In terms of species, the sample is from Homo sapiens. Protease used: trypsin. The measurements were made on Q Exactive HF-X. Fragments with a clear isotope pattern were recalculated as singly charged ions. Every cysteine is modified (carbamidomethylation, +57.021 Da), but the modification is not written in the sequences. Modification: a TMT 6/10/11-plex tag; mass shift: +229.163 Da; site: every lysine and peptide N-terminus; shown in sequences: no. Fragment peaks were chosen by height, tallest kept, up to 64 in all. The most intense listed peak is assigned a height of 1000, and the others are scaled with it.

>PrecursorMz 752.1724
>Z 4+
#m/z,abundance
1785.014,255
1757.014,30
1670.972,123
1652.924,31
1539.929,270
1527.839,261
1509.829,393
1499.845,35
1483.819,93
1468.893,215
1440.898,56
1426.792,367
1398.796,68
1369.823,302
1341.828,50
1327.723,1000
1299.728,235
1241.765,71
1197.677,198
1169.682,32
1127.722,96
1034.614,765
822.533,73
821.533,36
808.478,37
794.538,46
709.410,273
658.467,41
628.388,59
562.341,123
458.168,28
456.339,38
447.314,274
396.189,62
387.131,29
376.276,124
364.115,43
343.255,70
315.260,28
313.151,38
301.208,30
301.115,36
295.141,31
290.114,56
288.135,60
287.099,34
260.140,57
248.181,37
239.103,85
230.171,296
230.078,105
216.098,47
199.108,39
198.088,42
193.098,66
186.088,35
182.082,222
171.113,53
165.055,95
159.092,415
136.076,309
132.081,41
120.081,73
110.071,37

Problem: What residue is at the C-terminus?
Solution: K, that is, lysine.

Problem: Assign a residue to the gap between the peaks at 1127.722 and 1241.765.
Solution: The difference is 114.043, which corresponds to asparagine (N), residue mass 114.043.

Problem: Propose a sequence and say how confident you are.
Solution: LIGDAAKNQVAMNPTNTVFDAK [almost certain]

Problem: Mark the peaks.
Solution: 120.081 [Imm-F] | 230.171 [cleaved tag] | 295.141 [int NPT-H2O] | 313.151 [int NPT] | 315.260 [a1] | 343.255 [b1] | 376.276 [y1] | 447.314 [y2] | 456.339 [b2] | 562.341 [y3] | 628.388 [b4] | 709.410 [y4] | 808.478 [y5] | 1127.722 [b7] | 1241.765 [b8] | 1341.828 [a9] | 1369.823 [b9] | 1440.898 [a10] | 1468.893 [b10] | 1539.929 [b11] | 1670.972 [b12] | 1757.014 [a13] | 1785.014 [b13]

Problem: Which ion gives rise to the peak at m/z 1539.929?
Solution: At m/z 1539.929 the ion is b11, which denotes the first 11 residues (LIGDAAKNQVA), charge 1+.

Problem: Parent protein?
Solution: Heat shock cognate 71 kDa protein (HSPA8, P11142), residues 50 to 71.